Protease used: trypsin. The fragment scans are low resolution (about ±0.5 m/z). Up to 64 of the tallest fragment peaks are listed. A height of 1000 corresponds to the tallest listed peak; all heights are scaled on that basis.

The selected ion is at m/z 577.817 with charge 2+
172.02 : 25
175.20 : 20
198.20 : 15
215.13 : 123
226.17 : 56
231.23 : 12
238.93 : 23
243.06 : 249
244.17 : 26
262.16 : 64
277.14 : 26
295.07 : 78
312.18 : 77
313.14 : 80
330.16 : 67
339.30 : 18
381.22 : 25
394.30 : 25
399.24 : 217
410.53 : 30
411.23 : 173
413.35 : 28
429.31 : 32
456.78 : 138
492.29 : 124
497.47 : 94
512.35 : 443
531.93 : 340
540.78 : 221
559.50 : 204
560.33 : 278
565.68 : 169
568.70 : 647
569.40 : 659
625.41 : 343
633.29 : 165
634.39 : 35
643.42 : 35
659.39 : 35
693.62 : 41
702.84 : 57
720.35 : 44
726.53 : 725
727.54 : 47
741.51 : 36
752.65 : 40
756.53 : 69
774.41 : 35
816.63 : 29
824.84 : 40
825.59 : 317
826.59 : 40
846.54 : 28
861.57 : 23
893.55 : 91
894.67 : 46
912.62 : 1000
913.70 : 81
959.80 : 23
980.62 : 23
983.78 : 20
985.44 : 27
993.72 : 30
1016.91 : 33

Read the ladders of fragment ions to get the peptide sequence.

Precursor m/z 577.817, charge 2+, neutral mass 1153.619 Da.

From a start of water plus a proton (19.018), the y ions read from the C-terminal end:
y1 175.20: +156.18 = R
y2 262.16: +86.96 = S
y3 399.24: +137.08 = H
y4 512.35: +113.11 = L/I
y5 625.41: +113.06 = L/I
y6 726.53: +101.12 = T
y7 825.59: +99.06 = V
y8 912.62: +87.03 = S
End of the y ladder to MH+: 242.01 = a gap that may be E + L/I, or K/Q + N (this step gives no order)

b ions read from the N-terminal end; the starting point is a proton (1.007):
b1 172.02: +171.01 = N with the terminal +57.02
b2 243.06: +71.04 = A
b3 330.16: +87.10 = S
b4 429.31: +99.15 = V
b6 643.42: +214.11 = a gap that may be D + V, or L/I + T (this step gives no order)
b7 756.53: +113.11 = L/I
b8 893.55: +137.02 = H
b9 980.62: +87.07 = S
What is left from the last b ion to MH+ less water: 156.00 = R

The peptide comes out as [Carbamidomethyl]-NASVTILHSR, calculated mass 1153.620 Da. The ladders do not distinguish L from I.

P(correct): 0.85
Fragment assignments:
  172.02 b1
  175.20 y1
  215.13 a2
  226.17 b2-NH3
  243.06 b2
  262.16 y2
  312.18 b3-H2O
  313.14 b3-NH3
  330.16 b3
  381.22 y3-H2O
  399.24 y3
  411.23 b4-H2O
  413.35 y7(2+)
  429.31 b4
  456.78 y8(2+)
  492.29 y9(2+)
  512.35 y4
  568.70 precursor-H2O(2+)
  625.41 y5
  643.42 b6
  726.53 y6
  727.54 y6 iso1
  756.53 b7
  825.59 y7
  826.59 y7 iso1
  893.55 b8
  894.67 b8 iso1
  912.62 y8
  913.70 y8 iso1
  980.62 b9